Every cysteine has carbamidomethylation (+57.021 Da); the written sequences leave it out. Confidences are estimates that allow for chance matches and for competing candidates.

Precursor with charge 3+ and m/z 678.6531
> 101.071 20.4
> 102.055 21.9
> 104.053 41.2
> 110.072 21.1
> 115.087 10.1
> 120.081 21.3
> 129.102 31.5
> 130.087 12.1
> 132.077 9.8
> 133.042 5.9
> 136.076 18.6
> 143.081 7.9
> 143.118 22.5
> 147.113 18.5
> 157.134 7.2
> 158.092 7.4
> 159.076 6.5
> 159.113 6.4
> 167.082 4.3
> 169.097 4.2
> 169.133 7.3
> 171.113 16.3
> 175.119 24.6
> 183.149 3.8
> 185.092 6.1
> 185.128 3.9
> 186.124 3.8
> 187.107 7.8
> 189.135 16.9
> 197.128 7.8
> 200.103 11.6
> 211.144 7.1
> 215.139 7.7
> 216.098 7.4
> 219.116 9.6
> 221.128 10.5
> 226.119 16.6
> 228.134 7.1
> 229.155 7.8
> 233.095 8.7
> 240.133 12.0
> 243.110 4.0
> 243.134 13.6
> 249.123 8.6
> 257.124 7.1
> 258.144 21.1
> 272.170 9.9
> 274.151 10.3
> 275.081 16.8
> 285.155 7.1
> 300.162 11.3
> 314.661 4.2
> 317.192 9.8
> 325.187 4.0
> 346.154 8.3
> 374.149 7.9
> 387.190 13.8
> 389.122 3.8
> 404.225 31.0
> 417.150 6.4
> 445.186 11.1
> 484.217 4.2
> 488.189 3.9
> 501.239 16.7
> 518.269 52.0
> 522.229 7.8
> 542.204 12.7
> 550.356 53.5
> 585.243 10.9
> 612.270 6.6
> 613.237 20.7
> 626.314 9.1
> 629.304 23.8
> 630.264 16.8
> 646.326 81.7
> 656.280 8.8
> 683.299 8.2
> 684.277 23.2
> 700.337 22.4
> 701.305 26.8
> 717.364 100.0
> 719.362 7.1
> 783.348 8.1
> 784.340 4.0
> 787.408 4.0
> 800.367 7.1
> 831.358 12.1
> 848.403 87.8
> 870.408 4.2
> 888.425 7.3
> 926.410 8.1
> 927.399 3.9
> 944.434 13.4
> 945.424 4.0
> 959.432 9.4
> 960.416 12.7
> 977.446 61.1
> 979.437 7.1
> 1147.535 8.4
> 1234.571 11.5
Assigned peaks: 717.364 is y6+; 848.403 is y7+; 646.326 is y5+; 977.446 is y8+; 518.269 is y4+; 104.053 is imm. M; 404.225 is y3+; 701.305 is b8+; 629.304 is y5-NH3+; 684.277 is b8-NH3+; 143.118 is int(VA-CO); 700.337 is y6-NH3+; 102.055 is imm. E; 258.144 is int(AVS); 613.237 is b7-NH3+; 101.071 is imm. Q; 189.135 is y1+; 275.081 is int(NC); 630.264 is b7+; 501.239 is y4-NH3+; 171.113 is int(VA); 387.190 is int(SGLE); 243.134 is int(LE); 944.434 is b11+; 960.416 is y8-NH3+; 240.133 is int(AVS-H2O); 200.103 is int(AQ); 1234.571 is y11+; 300.162 is y2-NH3+; 445.186 is int(MAQN); 115.087 is a2+; 317.192 is y2+; 959.432 is y8-H2O+; 1147.535 is y10+; 683.299 is b8-H2O+; 926.410 is b11-H2O+; 783.348 is b9-NH3+; 143.081 is b2+; 374.149 is int(CGGV); 187.107 is int(VS); 215.139 is int(LE-CO); 216.098 is int(SQ); 257.124 is b3+; 285.155 is int(GGVA); 228.134 is int(GVA); 800.367 is b9+; 417.150 is b4+; 159.113 is int(VS-CO); 133.042 is imm. C(cam); 169.097 is int(VS-H2O); 314.661 is y5-H2O++; 243.110 is int(QN); 927.399 is b11-NH3+; 389.122 is int(NCGG)
Peptide call: AANCGGVAVSGLEMAQNSQR(me) (85%)
Elemental formula: C80H136N28O30S2; Mass error: -2.2 ppm; Bond coverage: 16 of 19; Protein match: NADP-specific glutamate dehydrogenase (gdh, P00369); Position in protein: 368-387; Measured neutral mass: 2032.937 Da; Order not fixed by the main ion series: G5-V7

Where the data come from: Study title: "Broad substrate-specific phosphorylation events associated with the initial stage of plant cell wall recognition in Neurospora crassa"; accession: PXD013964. The sample material stems from Neurospora crassa. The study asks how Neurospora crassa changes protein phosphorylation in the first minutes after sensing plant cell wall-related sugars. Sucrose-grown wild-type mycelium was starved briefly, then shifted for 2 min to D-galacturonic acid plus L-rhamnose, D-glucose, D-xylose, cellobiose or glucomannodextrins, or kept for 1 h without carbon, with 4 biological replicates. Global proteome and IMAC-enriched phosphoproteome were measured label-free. Recorded for this sample: strain: FGSC 2489; genotype: wild type; medium: Vogel's salts, pre-grown on 2% sucrose; treatment: glucomannodextrins; dose: 2 mM; time: 2 minute. Digestion of the proteins employed trypsin. Acquisition instrument: Q Exactive.